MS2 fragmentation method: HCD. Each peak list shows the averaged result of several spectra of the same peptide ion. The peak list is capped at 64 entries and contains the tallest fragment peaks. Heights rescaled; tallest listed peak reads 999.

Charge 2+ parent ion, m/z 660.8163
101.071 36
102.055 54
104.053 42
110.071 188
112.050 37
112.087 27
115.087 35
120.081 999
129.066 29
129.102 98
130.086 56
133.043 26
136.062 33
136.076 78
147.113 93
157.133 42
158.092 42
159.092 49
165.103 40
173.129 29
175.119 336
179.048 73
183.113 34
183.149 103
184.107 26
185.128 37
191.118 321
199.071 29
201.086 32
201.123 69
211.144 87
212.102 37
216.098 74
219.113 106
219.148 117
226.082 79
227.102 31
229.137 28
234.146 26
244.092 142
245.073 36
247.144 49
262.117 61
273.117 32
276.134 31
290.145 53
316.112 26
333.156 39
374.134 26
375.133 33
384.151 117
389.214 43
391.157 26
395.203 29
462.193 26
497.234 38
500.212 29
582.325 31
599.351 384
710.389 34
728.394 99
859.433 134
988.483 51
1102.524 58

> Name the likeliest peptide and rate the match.
AFNEMQ[+0.9840]PIVDR
Confidence: secure, 99%

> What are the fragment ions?
102.055 [imm. E]; 104.053 [imm. M]; 112.087 [imm. R-NH3]; 120.081 [imm. F]; 158.092 [y1-NH3]; 175.119 [y1]; 183.149 [PI-CO internal]; 191.118 [a2]; 211.144 [PI internal]; 216.098 [NE-CO internal]; 219.113 [b2]; 226.082 [NE-H2O internal]; 227.102 [Q[+0.9840]P internal]; 244.092 [NE internal]; 262.117 [FN internal]; 273.117 [y2-NH3]; 290.145 [y2]; 333.156 [b3]; 375.133 [NEM internal]; 389.214 [y3]; 391.157 [FNE internal]; 582.325 [y5-NH3]; 599.351 [y5]; 710.389 [y6-H2O]; 728.394 [y6]; 859.433 [y7]; 988.483 [y8]; 1102.524 [y9]

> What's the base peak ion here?
The identity of the m/z 120.081 peak is imm. F: the immonium ion of phenylalanine.